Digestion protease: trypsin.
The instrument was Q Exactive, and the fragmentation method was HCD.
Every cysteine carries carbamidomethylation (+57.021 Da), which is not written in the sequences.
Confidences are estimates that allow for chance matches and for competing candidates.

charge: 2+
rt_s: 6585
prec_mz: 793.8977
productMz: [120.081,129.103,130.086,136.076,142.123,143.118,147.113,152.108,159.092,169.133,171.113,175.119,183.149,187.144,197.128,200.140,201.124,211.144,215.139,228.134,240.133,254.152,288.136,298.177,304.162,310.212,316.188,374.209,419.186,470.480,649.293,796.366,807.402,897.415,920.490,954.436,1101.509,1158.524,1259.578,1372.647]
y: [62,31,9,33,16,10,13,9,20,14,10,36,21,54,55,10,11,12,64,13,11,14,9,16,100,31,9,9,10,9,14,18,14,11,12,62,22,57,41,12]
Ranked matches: {"ITLTGFGTFMVDER": "99%"}
Elemental formula: C71H111N17O22S
Precursor error: -0.1 ppm
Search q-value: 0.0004
Neutral mass: 1585.781 Da
Stretches of unproven order: I1-T2, M10-V11
Fragment ions: immonium F at 120.081 | y_1 at 175.119 | a_2 at 187.144 | b_2-H2O at 197.128 | b_2 at 215.139 | internal TLT-H2O at 298.177 | y_2 at 304.162 | b_3-H2O at 310.212 | internal TLT at 316.188 | y_3 at 419.186 | y_5 at 649.293 | y_6 at 796.366 | y_7 at 897.415 | b_9-H2O at 920.490 | y_8 at 954.436 | y_9 at 1101.509 | y_10 at 1158.524 | y_11 at 1259.578 | y_12 at 1372.647